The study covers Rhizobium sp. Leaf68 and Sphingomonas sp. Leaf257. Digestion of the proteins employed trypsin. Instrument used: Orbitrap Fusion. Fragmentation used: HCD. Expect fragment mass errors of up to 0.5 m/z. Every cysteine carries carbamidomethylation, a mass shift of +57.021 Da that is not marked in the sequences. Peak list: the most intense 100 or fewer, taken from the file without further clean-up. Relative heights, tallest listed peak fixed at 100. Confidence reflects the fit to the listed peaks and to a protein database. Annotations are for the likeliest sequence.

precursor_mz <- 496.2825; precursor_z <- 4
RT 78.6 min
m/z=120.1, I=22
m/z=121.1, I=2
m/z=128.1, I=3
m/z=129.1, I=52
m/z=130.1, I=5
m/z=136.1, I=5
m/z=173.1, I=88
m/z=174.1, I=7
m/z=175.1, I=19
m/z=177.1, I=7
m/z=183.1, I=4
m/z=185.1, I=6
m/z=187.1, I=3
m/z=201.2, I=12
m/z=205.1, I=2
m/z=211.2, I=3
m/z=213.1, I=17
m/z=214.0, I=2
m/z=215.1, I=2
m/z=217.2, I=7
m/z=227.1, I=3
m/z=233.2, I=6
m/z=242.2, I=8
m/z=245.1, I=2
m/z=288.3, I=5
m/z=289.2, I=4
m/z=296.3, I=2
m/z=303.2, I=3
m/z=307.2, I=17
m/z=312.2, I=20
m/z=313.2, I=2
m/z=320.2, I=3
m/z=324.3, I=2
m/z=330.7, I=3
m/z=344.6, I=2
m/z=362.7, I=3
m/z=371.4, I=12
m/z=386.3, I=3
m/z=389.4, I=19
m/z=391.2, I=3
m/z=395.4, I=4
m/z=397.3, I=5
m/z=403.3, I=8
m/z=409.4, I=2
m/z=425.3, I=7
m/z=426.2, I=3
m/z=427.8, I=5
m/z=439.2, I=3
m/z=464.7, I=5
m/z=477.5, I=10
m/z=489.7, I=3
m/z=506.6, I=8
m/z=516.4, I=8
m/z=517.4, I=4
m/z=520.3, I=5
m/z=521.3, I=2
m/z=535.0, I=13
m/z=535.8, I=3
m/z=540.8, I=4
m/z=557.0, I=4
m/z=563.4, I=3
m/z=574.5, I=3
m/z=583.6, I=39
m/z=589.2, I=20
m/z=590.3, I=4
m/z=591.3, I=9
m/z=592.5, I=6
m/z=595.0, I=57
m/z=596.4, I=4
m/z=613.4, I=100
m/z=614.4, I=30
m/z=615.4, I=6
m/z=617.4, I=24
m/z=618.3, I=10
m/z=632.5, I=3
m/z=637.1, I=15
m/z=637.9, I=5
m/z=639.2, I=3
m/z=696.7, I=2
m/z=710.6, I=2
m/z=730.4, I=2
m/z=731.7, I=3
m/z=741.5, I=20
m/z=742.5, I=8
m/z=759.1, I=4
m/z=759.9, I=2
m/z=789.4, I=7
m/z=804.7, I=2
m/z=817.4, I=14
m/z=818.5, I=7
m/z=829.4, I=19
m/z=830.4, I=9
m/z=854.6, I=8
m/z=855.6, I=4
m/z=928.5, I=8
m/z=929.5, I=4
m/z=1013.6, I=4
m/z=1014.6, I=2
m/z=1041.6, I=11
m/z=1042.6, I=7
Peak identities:
175.1  y1+ +R
403.3  y3+ +LD
516.4  y4+ +L
613.4  y5+ +P
307.2  y5++
741.5  y6+ +K
371.4  y6++
854.6  y7+ +L
477.5  y8++ +V
535.0  y9++ +D
583.6  y10++ +P
389.4  y10+++
595.0  y15+++
201.2  b2+ +SL
520.3  b4+ +YR
591.3  b5+ +A
817.4  b7+ +PE
596.4  y5-NH3+
173.1  a2+
136.1  immonium Y
521.3  b4+ isotope
614.4  y5+ isotope
742.5  y6+ isotope
818.5  b7+ isotope
855.6  y7+ isotope
Best match: SLYRAPEPDVLKPLLDR - secure
Modifications: none | Molecular formula: C90H148N24O26 | Calculated mass: 1981.0997 Da | Error: +0.6 ppm | Matched intensity: 52% | Backbone bonds with an ion: 12 of 16 | Observed mass: 1981.101 Da | Residues whose order the peaks leave open: S1-L2, Y3-R4, P6-E7, L15-D16